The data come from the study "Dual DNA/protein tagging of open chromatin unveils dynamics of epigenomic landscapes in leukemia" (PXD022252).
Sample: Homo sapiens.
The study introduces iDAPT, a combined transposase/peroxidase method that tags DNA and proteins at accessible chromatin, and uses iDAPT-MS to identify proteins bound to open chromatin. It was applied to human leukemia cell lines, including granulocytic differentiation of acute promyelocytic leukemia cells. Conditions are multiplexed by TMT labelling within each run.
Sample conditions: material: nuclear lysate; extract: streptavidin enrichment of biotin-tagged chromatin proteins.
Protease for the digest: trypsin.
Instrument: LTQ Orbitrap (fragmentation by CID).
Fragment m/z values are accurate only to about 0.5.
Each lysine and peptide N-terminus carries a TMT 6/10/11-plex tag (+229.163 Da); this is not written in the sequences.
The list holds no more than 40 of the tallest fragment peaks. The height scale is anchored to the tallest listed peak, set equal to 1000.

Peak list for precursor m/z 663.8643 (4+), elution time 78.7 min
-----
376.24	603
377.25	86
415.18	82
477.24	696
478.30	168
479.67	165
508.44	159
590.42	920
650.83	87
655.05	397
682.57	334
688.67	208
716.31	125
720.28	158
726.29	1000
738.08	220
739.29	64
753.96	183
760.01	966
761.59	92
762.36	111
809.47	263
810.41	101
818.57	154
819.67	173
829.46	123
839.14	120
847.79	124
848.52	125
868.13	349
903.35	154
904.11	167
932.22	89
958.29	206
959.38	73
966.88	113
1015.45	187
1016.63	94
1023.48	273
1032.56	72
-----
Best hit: ELEDLEGYQN[Deamidated]TIVAGSLITK
Match confidence: 75%
Competing matches: ELEDLEGYQ[Deamidated]NTIVAGSLITK, 10%
The doubt is over which residue is modified.
Protein: Pre-mRNA-processing factor 40 homolog A (PRPF40A, O75400)
Residues: 214-233
Species: Homo sapiens
Precursor neutral mass: 2651.428 Da
Fragment matches (top candidate):
376.24 y(1)
377.25 y(1) 13C
477.24 y(2)
478.30 y(2) 13C
590.42 y(3)
716.31 b(4)
738.08 y(12)^2
809.47 b(12)-18^2
818.57 b(12)^2
819.67 y(13)^2
829.46 b(5) or y(6)-18
847.79 y(14)^2
868.13 b(13)^2
903.35 b(14)^2 or y(15)-18^2
932.22 b(15)^2
1015.45 b(7)
1016.63 b(7) 13C